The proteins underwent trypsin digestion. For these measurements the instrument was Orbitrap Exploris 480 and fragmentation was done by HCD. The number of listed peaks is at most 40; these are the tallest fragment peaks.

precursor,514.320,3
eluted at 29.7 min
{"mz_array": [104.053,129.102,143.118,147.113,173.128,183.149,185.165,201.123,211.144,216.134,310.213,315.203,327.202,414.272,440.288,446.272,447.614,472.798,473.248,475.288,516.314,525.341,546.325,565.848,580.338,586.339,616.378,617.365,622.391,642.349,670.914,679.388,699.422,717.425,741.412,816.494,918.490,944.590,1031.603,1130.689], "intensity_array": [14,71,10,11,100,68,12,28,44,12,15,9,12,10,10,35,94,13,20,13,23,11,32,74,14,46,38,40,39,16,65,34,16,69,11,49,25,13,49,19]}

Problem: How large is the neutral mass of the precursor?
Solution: M = (m/z − 1.00728) × 3 = 1539.938 Da.

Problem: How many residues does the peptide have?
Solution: It has 15 residues.

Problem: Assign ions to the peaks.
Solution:
mz,ion
446.272,y4
616.378,y6
717.425,y7
816.494,y8
944.590,y9
472.798,y9++
516.314,y10++
1130.689,y11
565.848,y11++
622.391,y12++
670.914,y13++
447.614,y13+++
201.123,b2
173.128,a2
183.149,internal PI-CO
211.144,internal PI
216.134,internal SK
310.213,internal VPI
315.203,internal VSK
414.272,internal VSKV
525.341,internal PIVSK

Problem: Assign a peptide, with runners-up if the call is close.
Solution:
1. TVPIVSKVTGISLAR | 0.99
Likely interfering peptide: MNKVLIPTKLSDVAANTLK (4+), giving y1 147.113, y4 475.288, y5 546.325, b5 586.339, y6 617.365, b6 699.422, y9 918.490